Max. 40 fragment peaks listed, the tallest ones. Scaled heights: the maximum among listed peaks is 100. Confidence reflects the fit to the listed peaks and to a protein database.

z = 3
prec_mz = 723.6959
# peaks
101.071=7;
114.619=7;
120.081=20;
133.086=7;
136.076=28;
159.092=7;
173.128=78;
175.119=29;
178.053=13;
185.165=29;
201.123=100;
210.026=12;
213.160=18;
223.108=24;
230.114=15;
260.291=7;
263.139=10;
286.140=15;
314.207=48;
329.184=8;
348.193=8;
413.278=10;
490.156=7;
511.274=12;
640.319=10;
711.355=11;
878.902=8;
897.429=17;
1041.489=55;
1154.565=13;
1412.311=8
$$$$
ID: TVLVLGDMGELGSWAEQAHR - almost certain
PTMs: none
Calculated mass: 2168.0684 Da
Precursor neutral mass: 2168.066 Da
Order not fixed by the main ion series: T1-V2, L5-E10, G12-S13, Q17-H19
Peak identities:
ion	m/z
Q immonium	101.071
W immonium	159.092
a2	173.128
y1	175.119
internal VL-CO	185.165
b2	201.123
internal VL	213.160
internal LGD	286.140
b3	314.207
b4	413.278
y4	511.274
y5	640.319
y6	711.355
y16²⁺	878.902
y7	897.429
y9	1041.489
y10	1154.565

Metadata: Proteins were proteolysed with trypsin. Measured on Orbitrap Fusion. Multiply charged fragments may be listed at their singly charged m/z, since the data were charge-deconvoluted.